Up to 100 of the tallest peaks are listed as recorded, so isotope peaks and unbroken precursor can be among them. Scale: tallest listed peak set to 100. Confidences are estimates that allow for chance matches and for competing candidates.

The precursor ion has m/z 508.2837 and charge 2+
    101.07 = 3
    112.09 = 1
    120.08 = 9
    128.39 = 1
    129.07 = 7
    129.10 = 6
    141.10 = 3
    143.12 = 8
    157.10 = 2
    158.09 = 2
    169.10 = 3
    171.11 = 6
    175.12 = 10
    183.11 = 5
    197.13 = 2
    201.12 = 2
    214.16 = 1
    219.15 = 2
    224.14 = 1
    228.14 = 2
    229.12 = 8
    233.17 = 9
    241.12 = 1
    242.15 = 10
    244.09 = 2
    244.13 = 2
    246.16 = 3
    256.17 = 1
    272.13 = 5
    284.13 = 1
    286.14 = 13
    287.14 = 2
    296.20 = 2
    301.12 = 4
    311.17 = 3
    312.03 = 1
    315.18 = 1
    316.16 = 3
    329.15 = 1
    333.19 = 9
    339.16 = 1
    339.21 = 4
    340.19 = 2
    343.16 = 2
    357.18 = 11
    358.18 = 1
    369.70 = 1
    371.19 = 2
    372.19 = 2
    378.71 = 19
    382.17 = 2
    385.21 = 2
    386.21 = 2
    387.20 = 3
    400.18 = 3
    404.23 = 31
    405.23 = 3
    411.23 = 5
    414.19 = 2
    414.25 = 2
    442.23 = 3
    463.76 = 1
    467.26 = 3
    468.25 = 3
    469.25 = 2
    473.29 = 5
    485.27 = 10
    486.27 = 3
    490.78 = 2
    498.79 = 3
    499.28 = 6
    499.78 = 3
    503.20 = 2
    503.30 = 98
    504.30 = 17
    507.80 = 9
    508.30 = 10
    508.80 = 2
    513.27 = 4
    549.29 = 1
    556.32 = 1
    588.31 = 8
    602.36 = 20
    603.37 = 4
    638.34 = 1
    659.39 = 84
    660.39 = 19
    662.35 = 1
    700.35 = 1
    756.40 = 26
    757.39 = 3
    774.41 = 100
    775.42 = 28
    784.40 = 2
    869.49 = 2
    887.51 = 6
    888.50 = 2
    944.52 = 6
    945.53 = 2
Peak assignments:
y1 175.12
y2 246.16
y3 333.19
y4 404.23
y5 503.30
y6 602.36
y7 659.39
y8 774.41
y9 887.51
y10 944.52
b2 129.07
b3 242.15
b4 357.18
b6 513.27
y1-NH3 158.09
y3-H2O 315.18
y3-NH3 316.16
y4-NH3 387.20
y8-H2O 756.40
y8-NH3 757.39
y8-H2O++ 378.71
y9-H2O 869.49
y10-H2O++ 463.76
b3-H2O 224.14
a2 101.07
a3 214.16
a6 485.27
p-H2O++ 499.28
internal GV-CO 129.10
internal GL-CO 143.12
internal GV 157.10
internal GL 171.11
internal LD-CO 201.12
internal LD 229.12
internal GVV 256.17
internal DGV 272.13
internal GLD 286.14
internal GLDG 343.16
internal DGVV 371.19
imm R-NH3 112.09
internal GLD iso1 287.14
b4 iso1 358.18
y4 iso1 405.23
a6 iso1 486.27
p-H2O++ iso1 499.78
y5 iso1 504.30
y6 iso1 603.37
y7 iso1 660.39
y8 iso1 775.42
y10 iso1 945.53
Best match: AGLDGVVASAR
Confidence: 99%
Mods: none
Molecular formula: C42H74N14O15
Theoretical neutral mass: 1014.5458 Da
Matched intensity: 81%
Backbone bonds with an ion: 10 of 10
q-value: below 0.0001
Protein: Orotidine 5'-phosphate decarboxylase (pyrF, A0A8S0VYB1)
Protein positions: 160-170
Organism: Acididesulfobacillus acetoxydans
Measured neutral mass: 1014.553 Da

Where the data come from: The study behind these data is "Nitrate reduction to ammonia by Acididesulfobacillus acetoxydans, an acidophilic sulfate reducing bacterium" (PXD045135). Organism of origin: Acididesulfobacillus acetoxydans. Enzymatic digestion was performed using trypsin. Tandem mass spectra were obtained on Orbitrap Exploris 480 by means of HCD fragmentation.